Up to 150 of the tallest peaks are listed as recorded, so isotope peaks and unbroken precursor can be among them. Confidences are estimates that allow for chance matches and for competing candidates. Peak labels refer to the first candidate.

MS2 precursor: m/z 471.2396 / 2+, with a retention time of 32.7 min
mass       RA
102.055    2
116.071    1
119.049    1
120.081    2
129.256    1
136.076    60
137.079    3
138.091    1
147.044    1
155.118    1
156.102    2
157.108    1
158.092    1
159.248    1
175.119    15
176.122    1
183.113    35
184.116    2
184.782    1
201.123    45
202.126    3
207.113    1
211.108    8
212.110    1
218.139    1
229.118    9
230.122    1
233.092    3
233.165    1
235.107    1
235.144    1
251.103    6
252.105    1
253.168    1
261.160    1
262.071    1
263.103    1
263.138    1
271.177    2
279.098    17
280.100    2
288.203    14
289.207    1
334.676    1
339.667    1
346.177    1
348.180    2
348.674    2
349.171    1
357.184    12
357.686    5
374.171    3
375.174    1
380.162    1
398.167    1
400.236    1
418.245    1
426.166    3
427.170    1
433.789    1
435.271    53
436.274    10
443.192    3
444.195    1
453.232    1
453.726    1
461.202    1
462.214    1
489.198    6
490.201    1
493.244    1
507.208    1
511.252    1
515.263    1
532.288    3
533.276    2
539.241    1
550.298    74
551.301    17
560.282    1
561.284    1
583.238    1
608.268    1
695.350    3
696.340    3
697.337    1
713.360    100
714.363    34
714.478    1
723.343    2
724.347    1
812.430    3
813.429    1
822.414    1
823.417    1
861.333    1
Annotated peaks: 175.119 (y1 +R) | 288.203 (y2 +L) | 435.271 (y3 +F) | 550.298 (y4 +D) | 713.360 (y5 +Y) | 357.184 (y5 2+) | 812.430 (y6 +V) | 229.118 (b2 +EV) | 507.208 (b4 +YD) | 157.108 (y1-H2O) | 158.092 (y1-NH3) | 271.177 (y2-NH3) | 418.245 (y3-NH3) | 532.288 (y4-H2O) | 533.276 (y4-NH3) | 695.350 (y5-H2O) | 696.340 (y5-NH3) | 348.180 (y5-H2O 2+) | 348.674 (y5-NH3 2+) | 211.108 (b2-H2O) | 374.171 (b3-H2O) | 489.198 (b4-H2O) | 102.055 (a1) | 201.123 (a2) | 233.165 (internal FL-CO) | 235.107 (internal DF-CO) | 235.144 (internal VY-CO) | 251.103 (internal YD-CO) | 261.160 (internal FL) | 263.103 (internal DF) | 263.138 (internal VY) | 279.098 (internal YD) | 426.166 (internal YDF) | 120.081 (immonium F) | 136.076 (immonium Y) | 137.079 (immonium Y M+1) | 176.122 (y1 M+1) | 202.126 (a2 M+1) | 212.110 (b2-H2O M+1) | 230.122 (b2 M+1) | 252.105 (internal YD-CO M+1) | 280.100 (internal YD M+1) | 289.207 (y2 M+1) | 357.686 (y5 2+ M+1) | 375.174 (b3-H2O M+1) | 427.170 (internal YDF M+1) | 436.274 (y3 M+1) | 490.201 (b4-H2O M+1) | 551.301 (y4 M+1) | 697.337 (y5-NH3 M+1) | 714.363 (y5 M+1) | 813.429 (y6 M+1)
Rank 1: EVYDFLR
Assignment confidence: 0.99
Calculated monoisotopic mass: 940.4654 Da; Neutral mass: 940.465 Da

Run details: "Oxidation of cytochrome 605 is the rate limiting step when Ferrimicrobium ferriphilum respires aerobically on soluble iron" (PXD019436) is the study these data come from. Sample from Ferrimicrobium acidiphilum DSM 19497. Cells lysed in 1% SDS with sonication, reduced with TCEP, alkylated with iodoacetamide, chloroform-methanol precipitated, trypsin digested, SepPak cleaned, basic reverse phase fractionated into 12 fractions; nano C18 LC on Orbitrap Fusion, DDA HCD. Recorded for this sample: strain: DSM 19497; material: cells. The sample was digested using trypsin. The spectra come from Orbitrap Fusion, and fragmentation was by HCD.